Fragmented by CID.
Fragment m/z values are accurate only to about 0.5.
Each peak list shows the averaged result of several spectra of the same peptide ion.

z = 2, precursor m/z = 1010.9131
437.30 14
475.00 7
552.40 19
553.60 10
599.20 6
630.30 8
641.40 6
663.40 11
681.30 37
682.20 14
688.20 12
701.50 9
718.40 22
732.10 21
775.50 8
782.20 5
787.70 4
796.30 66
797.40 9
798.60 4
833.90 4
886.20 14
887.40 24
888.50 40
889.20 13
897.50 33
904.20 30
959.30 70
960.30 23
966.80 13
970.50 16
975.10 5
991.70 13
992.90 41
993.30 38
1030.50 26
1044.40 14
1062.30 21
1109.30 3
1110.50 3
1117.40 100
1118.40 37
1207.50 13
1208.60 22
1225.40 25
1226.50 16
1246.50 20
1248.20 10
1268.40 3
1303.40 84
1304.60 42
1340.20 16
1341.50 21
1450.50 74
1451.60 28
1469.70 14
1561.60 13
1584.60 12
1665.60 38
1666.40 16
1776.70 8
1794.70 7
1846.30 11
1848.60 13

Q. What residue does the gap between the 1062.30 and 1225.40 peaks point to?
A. Here the gap is 163.10, a match for tyrosine (Y) with its residue mass of 163.06.

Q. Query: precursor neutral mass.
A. Result 2019.812 Da; calc: (m/z − 1.00728) × 2.

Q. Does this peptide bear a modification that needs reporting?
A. Reportable modification: yes; oxidation on M15.

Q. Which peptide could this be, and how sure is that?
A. VQQSQFGESAYDEDM[+15.9949]DR, probability 0.99

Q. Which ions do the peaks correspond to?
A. y3 = 437.30, y4 = 552.40, y5 = 681.30, y5 13C = 682.20, b6 = 718.40, b7 = 775.50, y6 = 796.30, y6 13C = 797.40, b8-NH3 = 887.40, y15-H2O 2+ = 888.50, y15 2+ = 897.50, b8 = 904.20, y7 = 959.30, y7 13C = 960.30, y8 = 1030.50, b10-H2O = 1044.40, b10 = 1062.30, y9 = 1117.40, y9 13C = 1118.40, b11-H2O = 1207.50, b11-NH3 = 1208.60, b11 = 1225.40, b11 13C = 1226.50, y10 = 1246.50, y11 = 1303.40, y11 13C = 1304.60, y12 = 1450.50, b13 = 1469.70, y13-NH3 = 1561.60, b14 = 1584.60, y14 = 1665.60, y14 13C = 1666.40, y15-NH3 = 1776.70

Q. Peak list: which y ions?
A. y3, y4, y5, y6, y7, y8, y9, y10, y11, y12, y14 and y15.

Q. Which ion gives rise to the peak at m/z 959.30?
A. What appears at m/z 959.30 is y7, namely the last 7 residues (YDEDMDR), charge 1+.

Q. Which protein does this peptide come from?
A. Chromatin structure-remodeling complex subunit snf21 (snf21, Q9UTN6), residues 366 to 382.

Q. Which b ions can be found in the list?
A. b6, b7, b8, b10, b11, b13 and b14.